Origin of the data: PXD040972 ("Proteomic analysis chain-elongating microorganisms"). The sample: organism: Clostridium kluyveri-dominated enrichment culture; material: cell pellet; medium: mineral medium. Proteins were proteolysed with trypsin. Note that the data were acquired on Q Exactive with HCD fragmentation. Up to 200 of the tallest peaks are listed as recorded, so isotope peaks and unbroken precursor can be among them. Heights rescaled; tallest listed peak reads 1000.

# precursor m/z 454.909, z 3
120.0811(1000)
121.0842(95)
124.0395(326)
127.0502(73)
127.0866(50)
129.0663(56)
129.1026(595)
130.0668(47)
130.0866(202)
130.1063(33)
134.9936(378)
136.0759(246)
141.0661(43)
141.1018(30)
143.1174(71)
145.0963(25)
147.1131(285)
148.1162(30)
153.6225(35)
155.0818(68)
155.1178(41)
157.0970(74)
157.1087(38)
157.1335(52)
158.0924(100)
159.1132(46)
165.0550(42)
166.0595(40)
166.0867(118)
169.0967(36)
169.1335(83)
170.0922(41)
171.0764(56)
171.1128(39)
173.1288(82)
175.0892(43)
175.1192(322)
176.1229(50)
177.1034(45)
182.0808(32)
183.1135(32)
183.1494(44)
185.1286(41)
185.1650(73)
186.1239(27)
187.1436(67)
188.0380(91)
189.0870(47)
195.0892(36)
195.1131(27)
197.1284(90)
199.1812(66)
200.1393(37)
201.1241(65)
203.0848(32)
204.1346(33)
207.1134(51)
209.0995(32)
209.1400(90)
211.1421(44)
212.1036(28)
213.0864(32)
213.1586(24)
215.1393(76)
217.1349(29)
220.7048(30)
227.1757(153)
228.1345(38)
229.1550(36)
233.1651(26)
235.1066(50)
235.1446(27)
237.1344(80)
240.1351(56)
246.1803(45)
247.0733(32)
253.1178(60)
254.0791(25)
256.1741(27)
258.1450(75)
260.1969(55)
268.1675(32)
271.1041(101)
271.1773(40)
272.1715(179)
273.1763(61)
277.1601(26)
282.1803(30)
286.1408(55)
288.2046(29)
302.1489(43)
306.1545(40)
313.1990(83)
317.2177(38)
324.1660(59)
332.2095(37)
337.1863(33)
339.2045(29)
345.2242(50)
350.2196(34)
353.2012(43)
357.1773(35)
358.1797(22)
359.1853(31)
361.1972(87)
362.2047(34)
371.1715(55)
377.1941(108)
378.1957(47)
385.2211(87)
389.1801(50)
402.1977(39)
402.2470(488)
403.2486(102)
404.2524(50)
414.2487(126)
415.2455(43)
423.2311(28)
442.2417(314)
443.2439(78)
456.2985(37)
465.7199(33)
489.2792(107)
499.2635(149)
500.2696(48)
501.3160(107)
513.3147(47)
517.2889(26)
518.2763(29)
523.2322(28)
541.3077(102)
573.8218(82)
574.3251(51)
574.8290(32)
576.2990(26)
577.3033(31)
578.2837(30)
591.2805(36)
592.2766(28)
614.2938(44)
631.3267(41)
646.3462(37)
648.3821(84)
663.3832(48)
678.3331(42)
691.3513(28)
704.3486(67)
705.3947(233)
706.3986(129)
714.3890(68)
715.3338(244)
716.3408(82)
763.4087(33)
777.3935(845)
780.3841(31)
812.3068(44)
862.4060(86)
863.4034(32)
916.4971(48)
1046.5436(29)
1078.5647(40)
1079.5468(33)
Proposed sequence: TDNRIDFVGGIR
Estimated confidence: high
Alternatives: none in contention
Mods: none; Chemical formula: C58H95N19O19; Bonds covered: 9 of 11; Measured neutral mass: 1361.705 Da; Residues whose order the peaks leave open: N3-I5
Fragment annotation: 120.0811 F immonium; 402.2470 y_4; 175.1192 y_1; 715.3338 b_6; 499.2635 internal-DNRI; 501.3160 y_5; 403.2486 y_4 isotope; 158.0924 y_1-NH3; 121.0842 F immonium isotope; 385.2211 y_4-NH3; 862.4060 b_7; 648.3821 y_6; 573.8218 y_10²⁺; 716.3408 b_6 isotope; 574.3251 y_10²⁺ isotope; 176.1229 y_1 isotope; 345.2242 y_3; 235.1066 b_4-H2O²⁺; 404.2524 y_4 2nd isotope; 500.2696 internal-DNRI isotope; 189.0870 a_2; 631.3267 y_11²⁺; 271.1773 y_2-NH3; 228.1345 internal-GGI; 157.1087 y_1-H2O; 763.4087 y_7; 574.8290 y_10²⁺ 2nd isotope; 863.4034 b_7 isotope; 288.2046 y_2